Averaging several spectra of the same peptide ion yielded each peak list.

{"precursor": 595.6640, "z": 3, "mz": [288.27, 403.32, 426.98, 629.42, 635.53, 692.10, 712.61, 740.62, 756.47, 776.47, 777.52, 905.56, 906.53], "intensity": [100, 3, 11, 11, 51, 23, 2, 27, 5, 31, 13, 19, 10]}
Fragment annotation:
288.27	y2
403.32	y3
629.42	y5
635.53	b11²⁺
692.10	b12²⁺
740.62	b13-H2O²⁺
776.47	y6
777.52	y6+i
905.56	y7
906.53	y7+i
Candidates, best first:
1. (+144.10)-GVNGTVAHEFIIDLR, probability 90%
PTMs: an iTRAQ 4-plex tag on the N-terminus; Intensity explained: 94%; Cleavages seen: 6 of 14; Order not fixed by the main ion series: G1-H8, L14-R15

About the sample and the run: Organism(s): Arabidopsis thaliana. Fragmentation: CID. Expect fragment mass errors of up to 0.5 m/z.